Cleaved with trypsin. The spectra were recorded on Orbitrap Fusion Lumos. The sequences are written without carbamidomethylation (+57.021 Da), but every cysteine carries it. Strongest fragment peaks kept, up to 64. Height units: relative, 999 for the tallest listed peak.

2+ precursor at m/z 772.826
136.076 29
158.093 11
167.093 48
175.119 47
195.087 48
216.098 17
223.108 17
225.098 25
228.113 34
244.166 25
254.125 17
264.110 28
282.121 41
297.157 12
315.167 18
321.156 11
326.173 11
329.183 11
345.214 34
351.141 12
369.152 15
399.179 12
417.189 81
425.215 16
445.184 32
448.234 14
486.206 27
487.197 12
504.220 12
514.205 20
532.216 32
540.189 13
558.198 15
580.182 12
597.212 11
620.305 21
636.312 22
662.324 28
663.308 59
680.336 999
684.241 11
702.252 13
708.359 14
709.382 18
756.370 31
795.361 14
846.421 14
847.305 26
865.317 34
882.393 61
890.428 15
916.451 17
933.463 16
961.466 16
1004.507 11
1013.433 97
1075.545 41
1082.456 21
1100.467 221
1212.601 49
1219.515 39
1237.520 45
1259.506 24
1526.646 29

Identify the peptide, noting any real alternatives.
YSGHSMSDPGTSYR
Reliability: near certain
Close rivals: nothing close

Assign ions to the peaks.
136.08 = Y immonium; 158.09 = y1-17; 167.09 = internal GH-28; 175.12 = y1; 195.09 = internal GH; 223.11 = a2; 225.10 = internal HS; 264.11 = internal SGH-18; 282.12 = internal SGH; 321.16 = y2-17; 369.15 = internal SGHS; 417.19 = a4; 425.22 = y3; 445.18 = b4; 504.22 = a5; 514.21 = b5-18; 532.22 = b5; 662.32 = y6-18; 663.31 = y6-17; 680.34 = y6; 795.36 = y7; 847.31 = b8-18; 865.32 = b8; 882.39 = y8; 1013.43 = y9; 1082.46 = y10-18; 1100.47 = y10; 1219.52 = y11-18; 1237.52 = y11